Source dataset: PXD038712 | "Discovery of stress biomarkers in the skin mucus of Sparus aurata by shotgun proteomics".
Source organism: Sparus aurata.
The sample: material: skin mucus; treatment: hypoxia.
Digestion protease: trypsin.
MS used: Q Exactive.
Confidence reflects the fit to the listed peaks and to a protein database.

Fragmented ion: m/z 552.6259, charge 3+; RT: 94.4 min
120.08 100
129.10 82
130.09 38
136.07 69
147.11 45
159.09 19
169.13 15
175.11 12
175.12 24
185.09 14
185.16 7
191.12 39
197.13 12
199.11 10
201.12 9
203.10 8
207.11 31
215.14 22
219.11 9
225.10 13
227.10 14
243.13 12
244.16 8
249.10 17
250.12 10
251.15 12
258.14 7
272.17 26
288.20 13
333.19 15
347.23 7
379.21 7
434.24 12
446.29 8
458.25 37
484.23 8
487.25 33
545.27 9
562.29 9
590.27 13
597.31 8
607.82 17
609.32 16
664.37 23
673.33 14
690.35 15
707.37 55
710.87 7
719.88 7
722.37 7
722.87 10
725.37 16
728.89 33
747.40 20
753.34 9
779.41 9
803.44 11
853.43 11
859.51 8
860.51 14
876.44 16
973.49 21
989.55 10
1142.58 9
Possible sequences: {"AFQHLQQLQQTWK": "99%"}
Monoisotopic mass: 1654.8580 Da; Error: -1.3 ppm; Share of listed intensity explained: 39%; Protein: Geranylgeranyl transferase type-1 subunit beta (CCDC112, A0A671UL71); Residues: 345-357; Protein's organism: Sparus aurata; Observed mass: 1654.856 Da
Labelled peaks: y_1 +K (147.11); y_2 +W (333.19); y_3 +T (434.24); y_4 +Q (562.29); y_5 +Q (690.35); y_6 +L (803.44); b_2 +AF (219.11); b_4 +QH (484.23); b_5 +L (597.31); b_6 +Q (725.37); b_7 +Q (853.43); y_1-H2O (129.10); y_1-NH3 (130.09); y_4-NH3 (545.27); y_5-NH3 (673.33); y_11-NH3²⁺ (710.87); a_2 (191.12); QHL internal (379.21); imm. F (120.08); imm. W (159.09)